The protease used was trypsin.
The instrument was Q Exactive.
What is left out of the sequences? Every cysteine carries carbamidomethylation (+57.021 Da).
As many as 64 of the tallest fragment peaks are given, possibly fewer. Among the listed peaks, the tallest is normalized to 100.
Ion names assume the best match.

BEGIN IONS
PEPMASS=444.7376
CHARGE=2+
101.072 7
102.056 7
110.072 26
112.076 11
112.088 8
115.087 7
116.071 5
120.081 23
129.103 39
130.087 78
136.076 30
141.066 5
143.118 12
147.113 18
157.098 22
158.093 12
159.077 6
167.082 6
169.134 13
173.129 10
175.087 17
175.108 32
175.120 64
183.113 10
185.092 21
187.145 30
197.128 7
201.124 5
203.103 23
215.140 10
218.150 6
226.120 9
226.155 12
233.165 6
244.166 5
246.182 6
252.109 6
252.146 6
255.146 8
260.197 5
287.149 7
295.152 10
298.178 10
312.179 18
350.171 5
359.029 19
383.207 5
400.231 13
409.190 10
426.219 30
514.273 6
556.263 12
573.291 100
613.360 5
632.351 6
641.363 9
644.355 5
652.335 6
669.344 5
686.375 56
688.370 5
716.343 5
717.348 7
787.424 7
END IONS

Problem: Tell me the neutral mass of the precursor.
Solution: Evaluating 2 × (m/z − 1.00728) gives 887.461 Da.

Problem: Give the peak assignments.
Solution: 175.120 [y1 +R], 312.179 [y2 +H], 426.219 [y3 +N], 573.291 [y4 +F], 287.149 [y4 2+], 686.375 [y5 +I], 787.424 [y6 +T], 203.103 [b2 +TT], 158.093 [y1-NH3], 295.152 [y2-NH3], 556.263 [y4-NH3], 669.344 [y5-NH3], 185.092 [b2-H2O], 298.178 [b3-H2O], 175.108 [a2], 187.145 [int(TI-CO)], 197.128 [int(TI-H2O)], 215.140 [int(TI)], 252.109 [int(NH)], 110.072 [immonium H], 112.088 [immonium R-NH3], 120.081 [immonium F]

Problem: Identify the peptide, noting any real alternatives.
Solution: TTIFNHR (confident)

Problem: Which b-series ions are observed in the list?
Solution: b2.

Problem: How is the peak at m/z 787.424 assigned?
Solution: Peak m/z 787.424 -> y6: the last 6 residues (TIFNHR), charge 1+.

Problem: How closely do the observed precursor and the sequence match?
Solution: The deviation from the calculated m/z of 444.7380 is -0.8 ppm.